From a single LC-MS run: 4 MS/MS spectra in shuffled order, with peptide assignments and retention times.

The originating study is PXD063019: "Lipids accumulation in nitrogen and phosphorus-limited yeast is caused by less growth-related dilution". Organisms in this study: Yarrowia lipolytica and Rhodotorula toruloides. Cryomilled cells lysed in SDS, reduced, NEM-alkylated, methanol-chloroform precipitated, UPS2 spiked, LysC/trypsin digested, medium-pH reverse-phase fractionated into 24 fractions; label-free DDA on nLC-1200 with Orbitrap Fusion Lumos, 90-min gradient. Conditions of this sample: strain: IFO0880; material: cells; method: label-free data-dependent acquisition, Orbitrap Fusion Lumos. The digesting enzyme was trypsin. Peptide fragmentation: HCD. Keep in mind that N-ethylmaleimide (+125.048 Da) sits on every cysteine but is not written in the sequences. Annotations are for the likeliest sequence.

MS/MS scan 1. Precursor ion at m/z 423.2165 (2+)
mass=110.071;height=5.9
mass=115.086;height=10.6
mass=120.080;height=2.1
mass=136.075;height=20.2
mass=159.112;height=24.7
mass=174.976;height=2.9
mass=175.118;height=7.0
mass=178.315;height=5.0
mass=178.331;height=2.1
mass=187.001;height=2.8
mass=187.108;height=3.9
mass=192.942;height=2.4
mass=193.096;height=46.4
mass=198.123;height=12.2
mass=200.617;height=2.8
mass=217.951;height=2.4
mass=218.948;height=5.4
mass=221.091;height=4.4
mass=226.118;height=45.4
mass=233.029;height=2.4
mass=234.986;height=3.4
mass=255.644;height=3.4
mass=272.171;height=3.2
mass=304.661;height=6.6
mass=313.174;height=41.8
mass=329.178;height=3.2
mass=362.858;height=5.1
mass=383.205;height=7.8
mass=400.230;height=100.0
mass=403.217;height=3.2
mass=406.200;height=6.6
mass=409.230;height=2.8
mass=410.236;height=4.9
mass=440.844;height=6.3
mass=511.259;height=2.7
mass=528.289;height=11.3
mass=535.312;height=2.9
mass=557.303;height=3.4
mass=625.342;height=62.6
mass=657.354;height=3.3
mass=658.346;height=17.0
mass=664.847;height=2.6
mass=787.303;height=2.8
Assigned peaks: 136.075 Imm-Y, 175.118 y1, 193.096 a2, 198.123 internal PQ-CO, 200.617 y4^2, 221.091 b2, 226.118 internal PQ, 304.661 y6-NH3^2, 313.174 y6^2, 383.205 y4-NH3, 400.230 y4, 511.259 y5-NH3, 528.289 y5, 625.342 y6
Rank 1: GYPQPGAR
Confidence: 95%
Elution time: 18.8 minutes

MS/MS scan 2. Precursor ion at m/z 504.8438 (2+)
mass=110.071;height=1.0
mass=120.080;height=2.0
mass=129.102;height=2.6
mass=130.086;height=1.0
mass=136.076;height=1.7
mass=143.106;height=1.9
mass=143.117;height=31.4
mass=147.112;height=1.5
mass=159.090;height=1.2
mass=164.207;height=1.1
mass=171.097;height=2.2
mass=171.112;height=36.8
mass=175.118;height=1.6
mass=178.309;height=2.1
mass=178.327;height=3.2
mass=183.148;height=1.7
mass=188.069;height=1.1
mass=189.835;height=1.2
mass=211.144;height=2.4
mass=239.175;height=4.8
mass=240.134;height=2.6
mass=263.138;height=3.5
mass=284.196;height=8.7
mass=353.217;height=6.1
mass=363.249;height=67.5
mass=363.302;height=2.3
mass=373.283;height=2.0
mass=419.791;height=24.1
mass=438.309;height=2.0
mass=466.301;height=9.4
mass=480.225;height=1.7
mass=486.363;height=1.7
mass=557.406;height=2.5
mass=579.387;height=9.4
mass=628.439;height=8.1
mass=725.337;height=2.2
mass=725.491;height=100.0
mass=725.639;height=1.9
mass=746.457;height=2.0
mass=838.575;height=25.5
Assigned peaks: 129.102 y1-H2O, 130.086 y1-NH3, 143.117 a2, 147.112 y1, 171.112 b2, 183.148 internal LP-CO, 211.144 internal LP, 240.134 internal PAA, 284.196 b3, 353.217 internal LPAA, 363.249 y7^2, 373.283 y3, 419.791 y8^2, 466.301 internal PAALL, 486.363 y4, 557.406 y5, 579.387 internal PAALLL, 628.439 y6, 725.491 y7, 838.575 y8
Rank 1: AVLPAALLLK
Confidence: 99%
Elution time: 80.5 minutes

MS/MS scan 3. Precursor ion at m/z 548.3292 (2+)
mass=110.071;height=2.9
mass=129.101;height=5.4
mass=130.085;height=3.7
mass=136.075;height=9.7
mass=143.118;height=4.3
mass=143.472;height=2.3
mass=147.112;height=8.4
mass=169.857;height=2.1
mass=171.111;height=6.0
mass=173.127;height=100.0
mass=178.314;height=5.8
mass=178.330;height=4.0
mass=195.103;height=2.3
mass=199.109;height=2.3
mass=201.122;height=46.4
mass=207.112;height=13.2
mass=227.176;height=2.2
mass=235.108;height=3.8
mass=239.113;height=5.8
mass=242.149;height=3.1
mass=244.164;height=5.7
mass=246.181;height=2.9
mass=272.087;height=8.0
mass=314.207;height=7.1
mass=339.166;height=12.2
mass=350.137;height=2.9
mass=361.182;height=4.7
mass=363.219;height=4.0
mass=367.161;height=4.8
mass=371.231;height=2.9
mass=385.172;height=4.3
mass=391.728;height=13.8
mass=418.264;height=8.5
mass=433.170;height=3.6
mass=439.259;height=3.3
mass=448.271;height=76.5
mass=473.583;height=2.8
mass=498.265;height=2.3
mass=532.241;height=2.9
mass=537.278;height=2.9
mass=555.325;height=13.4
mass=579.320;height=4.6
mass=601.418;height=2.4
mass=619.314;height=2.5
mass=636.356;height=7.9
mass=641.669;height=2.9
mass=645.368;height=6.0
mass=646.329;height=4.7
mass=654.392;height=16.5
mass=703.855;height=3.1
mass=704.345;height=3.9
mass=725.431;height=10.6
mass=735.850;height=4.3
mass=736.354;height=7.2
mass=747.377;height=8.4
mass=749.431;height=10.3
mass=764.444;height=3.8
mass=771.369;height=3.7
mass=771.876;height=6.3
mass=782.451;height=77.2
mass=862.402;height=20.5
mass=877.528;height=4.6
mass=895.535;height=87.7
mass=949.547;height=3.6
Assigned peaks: 110.071 Imm-H, 129.101 y1-H2O, 130.085 y1-NH3, 143.118 internal LG-CO, 147.112 y1, 171.111 internal LG, 173.127 a2, 201.122 b2, 227.176 internal IL, 239.113 internal HT, 242.149 internal LGA, 246.181 y2, 314.207 b3, 363.219 y7^2, 371.231 b4, 391.728 y8^2, 418.264 y4, 448.271 y9^2, 555.325 y5, 654.392 y6, 725.431 y7, 764.444 y8-H2O, 782.451 y8, 877.528 y9-H2O, 895.535 y9, 949.547 b10
Rank 1: SILGAVHTAVK
Confidence: 99%
Elution time: 43.3 minutes

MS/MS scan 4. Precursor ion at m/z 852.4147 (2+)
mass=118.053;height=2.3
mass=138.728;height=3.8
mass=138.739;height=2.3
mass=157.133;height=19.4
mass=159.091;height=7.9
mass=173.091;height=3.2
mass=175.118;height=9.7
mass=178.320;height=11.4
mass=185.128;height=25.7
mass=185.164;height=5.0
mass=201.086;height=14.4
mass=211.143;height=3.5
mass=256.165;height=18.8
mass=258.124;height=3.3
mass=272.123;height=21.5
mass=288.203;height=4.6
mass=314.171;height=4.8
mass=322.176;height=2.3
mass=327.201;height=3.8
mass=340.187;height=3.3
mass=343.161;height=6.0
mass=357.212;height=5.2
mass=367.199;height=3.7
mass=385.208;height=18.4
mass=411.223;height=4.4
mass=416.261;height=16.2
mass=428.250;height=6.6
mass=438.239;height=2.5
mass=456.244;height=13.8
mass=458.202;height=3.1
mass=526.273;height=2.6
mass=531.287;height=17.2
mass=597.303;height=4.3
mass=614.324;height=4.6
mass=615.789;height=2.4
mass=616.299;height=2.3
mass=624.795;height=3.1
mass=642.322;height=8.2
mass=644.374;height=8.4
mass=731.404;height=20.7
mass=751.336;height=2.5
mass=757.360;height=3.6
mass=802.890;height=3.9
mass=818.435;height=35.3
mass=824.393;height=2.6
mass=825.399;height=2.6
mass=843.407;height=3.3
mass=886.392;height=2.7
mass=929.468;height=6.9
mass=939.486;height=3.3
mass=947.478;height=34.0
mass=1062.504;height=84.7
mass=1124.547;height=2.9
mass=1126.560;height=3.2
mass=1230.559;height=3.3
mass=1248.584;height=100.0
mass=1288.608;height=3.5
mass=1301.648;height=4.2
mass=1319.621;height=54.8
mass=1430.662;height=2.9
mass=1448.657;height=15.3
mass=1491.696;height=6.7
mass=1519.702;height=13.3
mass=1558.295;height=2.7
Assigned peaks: 157.133 a2, 159.091 Imm-W, 173.091 internal AE-CO, 175.118 y1, 185.128 b2, 201.086 internal AE, 256.165 b3, 258.124 internal AW, 272.123 internal AEA, 288.203 y2, 314.171 internal LAE, 357.212 a4, 367.199 b4-H2O, 385.208 b4, 416.261 y3, 428.250 a5, 438.239 b5-H2O, 456.244 b5, 458.202 internal AEAW, 531.287 y4, 614.324 a6, 615.789 y10-H2O^2, 624.795 y10^2, 642.322 b6, 644.374 y5, 731.404 y6, 818.435 y7, 843.407 p-H2O^2, 886.392 b8, 929.468 y8-H2O, 947.478 y8, 1062.504 y9, 1248.584 y10, 1319.621 y11, 1430.662 y12-H2O, 1448.657 y12, 1519.702 y13
Rank 1: ALAEAWDESSIDQIR
Confidence: 99%
Elution time: 64.1 minutes